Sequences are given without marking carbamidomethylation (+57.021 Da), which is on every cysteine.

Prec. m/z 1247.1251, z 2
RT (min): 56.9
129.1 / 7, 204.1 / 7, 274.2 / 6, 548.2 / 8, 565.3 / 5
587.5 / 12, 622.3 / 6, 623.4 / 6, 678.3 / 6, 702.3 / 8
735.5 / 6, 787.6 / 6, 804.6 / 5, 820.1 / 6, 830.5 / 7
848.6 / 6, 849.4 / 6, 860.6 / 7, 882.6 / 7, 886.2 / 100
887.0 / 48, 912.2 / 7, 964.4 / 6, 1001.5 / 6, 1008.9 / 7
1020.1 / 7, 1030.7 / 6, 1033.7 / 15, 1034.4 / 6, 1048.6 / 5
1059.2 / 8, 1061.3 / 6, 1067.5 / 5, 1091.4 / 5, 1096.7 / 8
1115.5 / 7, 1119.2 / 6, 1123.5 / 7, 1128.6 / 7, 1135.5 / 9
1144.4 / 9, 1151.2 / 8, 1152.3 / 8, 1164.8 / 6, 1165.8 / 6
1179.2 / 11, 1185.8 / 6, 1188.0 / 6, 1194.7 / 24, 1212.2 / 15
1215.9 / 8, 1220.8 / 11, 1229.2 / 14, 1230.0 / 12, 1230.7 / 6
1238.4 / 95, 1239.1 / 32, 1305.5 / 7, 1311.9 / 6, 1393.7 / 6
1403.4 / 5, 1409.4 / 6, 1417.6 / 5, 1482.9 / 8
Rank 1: QLADHLGFEFFEASAKDNINVK (99%)
Modifications: none
Elemental formula: C113H169N29O35
Theoretical neutral mass: 2492.2336 Da
Explained intensity: 31%
Cleavages seen: 10 of 21
Annotated peaks: y1-H2O at 129.1, b5-NH3 at 548.2, b5 at 565.3, y5 at 587.5, b6 at 678.3, y6 at 702.3, b7 at 735.5, y7 at 830.5, b8 at 882.6, y18(2+) at 1033.7, parent-H2O(2+) at 1238.4, parent-NH3(2+) at 1239.1, b11 at 1305.5, b12-NH3 at 1417.6, y13 at 1482.9

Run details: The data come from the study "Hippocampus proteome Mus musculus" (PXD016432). The sample comes from Mus musculus. Digestion of the proteins employed trypsin. MS/MS on Orbitrap Fusion ETD, fragmentation by HCD. The fragment scans are low resolution (about ±0.5 m/z).